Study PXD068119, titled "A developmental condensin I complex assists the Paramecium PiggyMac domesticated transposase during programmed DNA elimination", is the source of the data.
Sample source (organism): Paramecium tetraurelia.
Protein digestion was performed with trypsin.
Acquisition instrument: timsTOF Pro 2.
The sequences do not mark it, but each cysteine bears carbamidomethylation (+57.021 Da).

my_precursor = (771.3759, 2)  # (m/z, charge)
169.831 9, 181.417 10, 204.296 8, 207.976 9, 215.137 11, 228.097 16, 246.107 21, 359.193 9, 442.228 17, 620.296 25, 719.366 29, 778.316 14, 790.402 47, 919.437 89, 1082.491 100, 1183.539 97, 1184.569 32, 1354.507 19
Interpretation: SGTLTYEAVDQTTR (prob. 0.99)
Calculated mass: 1540.7369 Da
Error: +0.2 ppm
Matched intensity: 82%
Bond coverage: 7 of 13
Neutral mass: 1540.737 Da
Order not shown by the fragments: S1-T3, D10-R14
Interpreted peaks:
169.831 9 none, 181.417 10 none, 204.296 8 none, 207.976 9 none, 215.137 11 TL internal, 228.097 16 b3-H2O, 246.107 21 b3, 359.193 9 b4, 442.228 17 b5-H2O, 620.296 25 y5, 719.366 29 y6, 778.316 14 none, 790.402 47 y7, 919.437 89 y8, 1082.491 100 y9, 1183.539 97 y10, 1184.569 32 none, 1354.507 19 none